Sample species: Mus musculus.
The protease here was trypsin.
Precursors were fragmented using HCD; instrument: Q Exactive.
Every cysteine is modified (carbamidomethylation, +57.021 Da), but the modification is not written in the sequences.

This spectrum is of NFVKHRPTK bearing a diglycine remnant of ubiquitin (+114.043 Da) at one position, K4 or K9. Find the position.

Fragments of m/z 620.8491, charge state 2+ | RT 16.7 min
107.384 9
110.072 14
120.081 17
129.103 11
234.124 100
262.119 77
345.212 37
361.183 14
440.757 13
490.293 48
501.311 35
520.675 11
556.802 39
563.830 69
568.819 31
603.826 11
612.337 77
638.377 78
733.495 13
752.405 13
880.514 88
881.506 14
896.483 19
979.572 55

Agreement with y_3 at 345.212, y_4 at 501.311 and y_5 at 638.377 is found for K4 but not for K9. NFVK(gg)HRPTK, with K4 as the site.

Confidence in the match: 99%
Peak assignments: 345.212 -> y_3; 501.311 -> y_4; 638.377 -> y_5; 880.514 -> y_6; 440.757 -> y_6++; 979.572 -> y_7; 490.293 -> y_7++; 563.830 -> y_8++; 262.119 -> b_2; 361.183 -> b_3; 896.483 -> b_6; 129.103 -> y_1-H2O; 234.124 -> a_2; 612.337 -> precursor-NH3++; 110.072 -> imm(H); 120.081 -> imm(F)